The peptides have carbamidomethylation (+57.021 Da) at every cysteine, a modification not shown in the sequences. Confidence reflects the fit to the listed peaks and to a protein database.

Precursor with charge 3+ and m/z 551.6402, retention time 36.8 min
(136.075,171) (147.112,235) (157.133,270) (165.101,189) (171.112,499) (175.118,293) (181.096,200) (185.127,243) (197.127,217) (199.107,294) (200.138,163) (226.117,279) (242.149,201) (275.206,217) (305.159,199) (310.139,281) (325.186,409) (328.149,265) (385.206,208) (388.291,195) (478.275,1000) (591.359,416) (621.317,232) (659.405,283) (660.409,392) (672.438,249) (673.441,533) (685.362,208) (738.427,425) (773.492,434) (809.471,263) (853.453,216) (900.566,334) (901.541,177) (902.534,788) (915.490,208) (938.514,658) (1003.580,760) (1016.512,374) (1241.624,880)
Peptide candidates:
1) IAVKPQYDFIGVFR, near certain, 99%
Bonds covered: 9 of 13
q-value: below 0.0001
Organism: Flavobacterium johnsoniae
Precursor neutral mass: 1651.899 Da
Peaks accounted for:
175.118	y1
478.275	y4
591.359	y5
738.427	y6
853.453	y7
1016.512	y8
1241.624	y10
621.317	y10++
685.362	y11++
185.127	b2
915.490	b8
305.159	y2-NH3
157.133	a2
136.075	imm(Y)

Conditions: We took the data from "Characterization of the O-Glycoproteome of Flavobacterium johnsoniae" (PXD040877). The sample originates from Flavobacterium johnsoniae UW101. The sample: strain: UW101; material: soluble fraction; extract: SDS-PAGE gel bands, trypsin digest. The peptides come from proteins digested with trypsin. Data acquired on Orbitrap Fusion Lumos.